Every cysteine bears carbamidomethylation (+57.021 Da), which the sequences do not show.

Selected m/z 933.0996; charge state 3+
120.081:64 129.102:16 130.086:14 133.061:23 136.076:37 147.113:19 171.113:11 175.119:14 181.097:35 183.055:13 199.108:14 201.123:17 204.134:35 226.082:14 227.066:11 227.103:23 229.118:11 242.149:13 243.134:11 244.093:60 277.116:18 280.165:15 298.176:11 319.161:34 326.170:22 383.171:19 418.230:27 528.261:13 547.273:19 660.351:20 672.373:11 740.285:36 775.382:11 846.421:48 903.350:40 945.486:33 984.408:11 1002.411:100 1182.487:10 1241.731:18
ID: DQFPEVYVPTVFENYVADIEVDGK, carrying an aluminium ion in place of three protons (+23.958 Da) at an undetermined site (confidence 90%)
Neutral mass: 2796.277 Da
Fragment ions: y1 (147.11) | y2 (204.13) | y3 (319.16) | y4 (418.23) | y5 (547.27) | y6 (660.35) | y7 (775.38) | y8 (846.42) | y9 (945.49) | b2 (244.09) | b6 (740.29) | b7 (903.35) | b8 (1002.41) | y1-H2O (129.10) | y1-NH3 (130.09) | b2-H2O (226.08) | b2-NH3 (227.07) | b8-H2O (984.41) | internal VA (171.11) | internal PT-H2O (181.10) | internal PT (199.11) | internal TV (201.12) | internal DI (229.12) | internal IE (243.13) | internal FE (277.12) | internal VPT-H2O (280.17) | internal VPT (298.18) | imm(F) (120.08) | imm(Y) (136.08)

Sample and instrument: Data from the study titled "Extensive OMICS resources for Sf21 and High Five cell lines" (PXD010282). Species listed for the study: Spodoptera frugiperda and Trichoplusia ni. Experimental condition: strain: Sf21; material: cells; extract: tryptic peptides, high pH reversed-phase prefractionated; method: MaxQuant Andromeda peak list, HCD FTMS. The peptides come from proteins digested with trypsin. These are deconvoluted peaks, so an ion of higher charge, the precursor included, can appear at its 1+ m/z.